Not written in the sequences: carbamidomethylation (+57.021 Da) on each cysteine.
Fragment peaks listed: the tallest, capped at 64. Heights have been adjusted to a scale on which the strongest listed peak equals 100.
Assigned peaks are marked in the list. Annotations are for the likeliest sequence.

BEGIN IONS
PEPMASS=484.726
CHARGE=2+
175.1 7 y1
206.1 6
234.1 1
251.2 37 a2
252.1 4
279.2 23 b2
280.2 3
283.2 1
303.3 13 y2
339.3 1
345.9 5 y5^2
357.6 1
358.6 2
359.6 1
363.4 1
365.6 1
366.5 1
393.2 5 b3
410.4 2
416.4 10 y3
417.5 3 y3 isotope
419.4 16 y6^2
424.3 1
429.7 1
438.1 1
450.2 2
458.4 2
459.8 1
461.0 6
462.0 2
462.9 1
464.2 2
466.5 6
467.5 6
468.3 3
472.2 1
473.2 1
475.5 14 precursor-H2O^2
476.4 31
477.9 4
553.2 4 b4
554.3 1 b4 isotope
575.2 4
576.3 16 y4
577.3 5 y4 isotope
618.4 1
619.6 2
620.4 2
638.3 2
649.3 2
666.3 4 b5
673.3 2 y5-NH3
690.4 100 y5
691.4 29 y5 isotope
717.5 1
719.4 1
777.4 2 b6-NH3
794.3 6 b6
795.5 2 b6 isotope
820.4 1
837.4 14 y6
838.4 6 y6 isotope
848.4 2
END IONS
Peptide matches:
* MFNCIQR (prob. 99%)
Molecular formula: C40H65N13O11S2; Monoisotopic mass: 967.4368 Da; Backbone bonds with an ion: 6 of 6; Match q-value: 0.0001; Residues whose order the peaks leave open: none

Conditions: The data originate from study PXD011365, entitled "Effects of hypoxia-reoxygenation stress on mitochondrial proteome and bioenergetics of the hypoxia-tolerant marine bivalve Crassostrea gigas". Derived from Magallana gigas. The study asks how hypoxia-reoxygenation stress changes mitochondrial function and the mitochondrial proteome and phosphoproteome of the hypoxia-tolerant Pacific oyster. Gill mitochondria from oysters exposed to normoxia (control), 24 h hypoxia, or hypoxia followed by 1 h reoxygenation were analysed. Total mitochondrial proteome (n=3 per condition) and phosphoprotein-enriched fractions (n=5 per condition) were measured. Sample details: material: gill mitochondria; extract: phosphoprotein-enriched mitochondrial proteins. The digest was prepared with trypsin. Fragment m/z values are accurate only to about 0.5.